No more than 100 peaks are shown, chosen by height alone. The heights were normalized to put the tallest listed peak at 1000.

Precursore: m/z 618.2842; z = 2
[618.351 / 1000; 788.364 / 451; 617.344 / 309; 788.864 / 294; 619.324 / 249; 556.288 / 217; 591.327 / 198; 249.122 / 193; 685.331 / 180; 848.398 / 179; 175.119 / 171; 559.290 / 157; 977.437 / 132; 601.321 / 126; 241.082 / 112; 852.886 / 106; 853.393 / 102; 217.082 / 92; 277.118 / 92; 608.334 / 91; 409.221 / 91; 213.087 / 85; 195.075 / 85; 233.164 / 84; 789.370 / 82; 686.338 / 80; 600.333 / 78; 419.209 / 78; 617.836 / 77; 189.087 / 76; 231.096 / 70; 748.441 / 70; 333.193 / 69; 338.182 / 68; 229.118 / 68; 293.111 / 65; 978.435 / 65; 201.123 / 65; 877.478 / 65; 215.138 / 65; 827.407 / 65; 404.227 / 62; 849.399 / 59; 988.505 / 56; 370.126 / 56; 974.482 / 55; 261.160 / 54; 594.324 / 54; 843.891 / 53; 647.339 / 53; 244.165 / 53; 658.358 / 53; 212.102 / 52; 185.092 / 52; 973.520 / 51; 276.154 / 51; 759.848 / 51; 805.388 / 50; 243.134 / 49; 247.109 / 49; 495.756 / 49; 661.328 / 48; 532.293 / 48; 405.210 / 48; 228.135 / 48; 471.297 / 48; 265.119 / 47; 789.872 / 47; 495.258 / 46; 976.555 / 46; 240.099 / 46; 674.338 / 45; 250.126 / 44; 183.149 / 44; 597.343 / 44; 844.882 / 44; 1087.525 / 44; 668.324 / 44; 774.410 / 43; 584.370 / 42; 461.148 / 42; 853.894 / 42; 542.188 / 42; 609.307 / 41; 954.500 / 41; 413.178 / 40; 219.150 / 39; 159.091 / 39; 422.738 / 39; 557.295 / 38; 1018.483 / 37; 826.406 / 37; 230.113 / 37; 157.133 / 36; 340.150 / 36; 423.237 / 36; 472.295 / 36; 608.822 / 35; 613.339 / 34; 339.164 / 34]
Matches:
* ETAEM[+15.9949]VPEWK (prob. 0.90)
Mods: oxidation on M5 | Bonds covered: 5 of 9 | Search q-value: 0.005 | From protein: Uncharacterized protein (aq_809, O66992) | Position in protein: 80-89 | Organism: Aquifex aeolicus | Order not shown by the fragments: E1-T2, A3-E4, P7-E8, W9-K10
Peak identities: 333.19 (y2 +WK), 559.29 (y4 +PE), 658.36 (y5 +V), 805.39 (y6 +M[+15.9949]), 231.10 (b2 +ET), 788.36 (y6-17), 213.09 (b2-18), 159.09 (immonium W), 789.37 (y6-17 M+1)

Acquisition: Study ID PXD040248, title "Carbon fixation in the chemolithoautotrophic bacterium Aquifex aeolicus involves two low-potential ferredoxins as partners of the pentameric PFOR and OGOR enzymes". The origin of the sample is Aquifex aeolicus. Cells lysed, total soluble and membrane proteins solubilised in 5% SDS, trypsin digested on S-Trap micro columns; nano-LC C18 (EASY-spray) on Q Exactive Plus, top-10 data-dependent acquisition, Proteome Discoverer/Sequest search. Recorded for this sample: strain: VF5; material: cells; medium: SME mineral medium with thiosulfate under H2/CO2; time: late exponential phase; extract: total protein extract (5% SDS), S-Trap digestion. The protease used was trypsin. Note that fragmentation was by HCD.